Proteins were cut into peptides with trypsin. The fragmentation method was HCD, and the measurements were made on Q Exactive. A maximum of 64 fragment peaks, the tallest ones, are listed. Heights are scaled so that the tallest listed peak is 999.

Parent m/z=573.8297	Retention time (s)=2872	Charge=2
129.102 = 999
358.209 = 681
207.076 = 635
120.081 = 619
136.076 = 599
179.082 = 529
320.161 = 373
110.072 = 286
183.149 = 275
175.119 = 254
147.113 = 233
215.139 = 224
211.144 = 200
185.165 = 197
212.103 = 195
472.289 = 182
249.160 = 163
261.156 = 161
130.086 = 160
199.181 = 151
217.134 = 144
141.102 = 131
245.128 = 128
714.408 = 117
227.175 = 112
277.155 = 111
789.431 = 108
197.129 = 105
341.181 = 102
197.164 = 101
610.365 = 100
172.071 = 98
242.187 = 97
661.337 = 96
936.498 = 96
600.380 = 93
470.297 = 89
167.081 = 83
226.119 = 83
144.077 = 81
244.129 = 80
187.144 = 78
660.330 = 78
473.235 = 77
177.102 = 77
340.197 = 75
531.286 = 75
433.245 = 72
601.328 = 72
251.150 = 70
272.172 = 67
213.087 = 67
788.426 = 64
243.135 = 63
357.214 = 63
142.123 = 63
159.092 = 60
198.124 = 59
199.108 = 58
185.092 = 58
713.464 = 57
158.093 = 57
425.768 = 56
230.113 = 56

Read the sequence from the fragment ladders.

Given a precursor m/z of 573.8297 and a charge of 2+, the neutral mass equals 1145.645 Da.

y ions in order from the C-terminus, measured from water plus a proton (19.018):
y1 147.113: +128.095 = K
y2 261.156: +114.043 = N
y3 358.209: +97.053 = P
y4 473.235: +115.026 = D
y5 601.328: +128.093 = K
y6 714.408: +113.080 = L/I
Taking the last y ion from MH+ leaves 432.24 = an open gap

b-ion series, N-terminus onward, starting at 1.007 (a proton):
b1 207.076: +206.069 = Y with the terminal +43.01
b2 320.161: +113.085 = L/I
b3 433.245: +113.084 = L/I

Match = (+43.01)-YLILKDPNK, mass (calc.) = 1145.644 Da. Caveat: nothing in these steps tells L from I.

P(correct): 0.90
Ion assignments: 129.102: y1-H2O, 130.086: y1-NH3, 136.076: immonium Y, 147.113: y1, 179.082: a1, 207.076: b1, 244.129: y2-NH3, 261.156: y2, 320.161: b2, 340.197: y3-H2O, 341.181: y3-NH3, 357.214: internal-LKD, 358.209: y3, 433.245: b3, 470.297: internal-ILKD, 473.235: y4, 601.328: y5, 714.408: y6